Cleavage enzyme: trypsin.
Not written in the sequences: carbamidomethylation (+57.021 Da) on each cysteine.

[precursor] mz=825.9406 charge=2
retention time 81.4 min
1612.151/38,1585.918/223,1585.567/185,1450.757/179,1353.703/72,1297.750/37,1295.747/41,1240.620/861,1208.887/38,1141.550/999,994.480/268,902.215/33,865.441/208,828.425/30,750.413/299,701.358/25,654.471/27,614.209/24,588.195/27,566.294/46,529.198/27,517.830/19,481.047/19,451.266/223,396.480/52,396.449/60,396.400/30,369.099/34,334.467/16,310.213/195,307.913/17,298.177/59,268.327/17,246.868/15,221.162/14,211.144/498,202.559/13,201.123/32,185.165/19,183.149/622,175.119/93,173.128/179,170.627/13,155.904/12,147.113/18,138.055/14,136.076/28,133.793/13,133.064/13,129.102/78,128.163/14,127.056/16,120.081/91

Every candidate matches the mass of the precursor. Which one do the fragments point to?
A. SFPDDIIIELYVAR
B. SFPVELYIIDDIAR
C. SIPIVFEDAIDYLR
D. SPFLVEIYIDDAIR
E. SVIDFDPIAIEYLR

C.

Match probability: 99%
Peaks accounted for: Imm-F at 120.081, Imm-Y at 136.076, a2 at 173.128, y1 at 175.119, IP-CO internal at 183.149, b2 at 201.123, IP internal at 211.144, b3 at 298.177, PIV internal at 310.213, y3 at 451.266, y4 at 566.294, y6 at 750.413, y7 at 865.441, y8 at 994.480, y9 at 1141.550, y10 at 1240.620, y11 at 1353.703, y12 at 1450.757